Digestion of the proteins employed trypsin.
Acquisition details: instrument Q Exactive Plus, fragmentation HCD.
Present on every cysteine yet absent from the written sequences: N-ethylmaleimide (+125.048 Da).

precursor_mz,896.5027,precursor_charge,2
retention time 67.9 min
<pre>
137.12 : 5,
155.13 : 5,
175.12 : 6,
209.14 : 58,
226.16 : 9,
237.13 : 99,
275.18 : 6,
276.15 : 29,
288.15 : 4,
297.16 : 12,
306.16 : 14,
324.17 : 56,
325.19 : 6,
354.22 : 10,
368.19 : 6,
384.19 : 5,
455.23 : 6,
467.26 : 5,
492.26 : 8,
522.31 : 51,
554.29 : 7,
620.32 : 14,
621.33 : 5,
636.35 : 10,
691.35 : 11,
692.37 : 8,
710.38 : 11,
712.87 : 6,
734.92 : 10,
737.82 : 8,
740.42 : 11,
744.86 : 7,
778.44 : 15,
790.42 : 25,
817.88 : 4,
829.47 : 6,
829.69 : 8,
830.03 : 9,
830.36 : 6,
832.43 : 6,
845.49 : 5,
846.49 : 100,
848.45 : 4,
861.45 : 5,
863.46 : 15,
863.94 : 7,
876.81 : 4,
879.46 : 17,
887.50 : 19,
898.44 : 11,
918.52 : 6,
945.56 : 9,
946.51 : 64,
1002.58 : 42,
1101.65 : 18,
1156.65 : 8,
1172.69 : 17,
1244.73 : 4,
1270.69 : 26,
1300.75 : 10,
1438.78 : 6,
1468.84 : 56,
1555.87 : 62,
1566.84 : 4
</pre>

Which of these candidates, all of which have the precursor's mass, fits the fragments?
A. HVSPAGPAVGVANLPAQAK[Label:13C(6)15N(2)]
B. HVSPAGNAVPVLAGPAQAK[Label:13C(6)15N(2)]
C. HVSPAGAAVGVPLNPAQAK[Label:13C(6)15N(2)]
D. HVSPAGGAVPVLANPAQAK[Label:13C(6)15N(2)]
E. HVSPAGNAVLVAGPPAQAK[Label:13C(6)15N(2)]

Best fit: C

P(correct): 99%
Matched peaks: y1 = 155.13 | y2 = 226.16 | y3 = 354.22 | y5 = 522.31 | y6 = 636.35 | y8 = 846.49 | y9 = 945.56 | y10 = 1002.58 | y11 = 1101.65 | y12 = 1172.69 | y14 = 1300.75 | y16 = 1468.84 | y16++ = 734.92 | y17 = 1555.87 | y17++ = 778.44 | b2 = 237.13 | b3 = 324.17 | b5 = 492.26 | b7 = 620.32 | b8 = 691.35 | b9 = 790.42 | b11 = 946.51 | b13 = 1156.65 | b14 = 1270.69 | b16 = 1438.78 | b17 = 1566.84 | y1-H2O = 137.12 | y8-NH3 = 829.47 | b3-H2O = 306.16 | a2 = 209.14 | a11 = 918.52 | p-H2O++ = 887.50 | internal PAQ = 297.16 | internal PLN = 325.19 | internal PAQA = 368.19 | internal PAGAAV = 467.26 | internal PLNPAQ = 621.33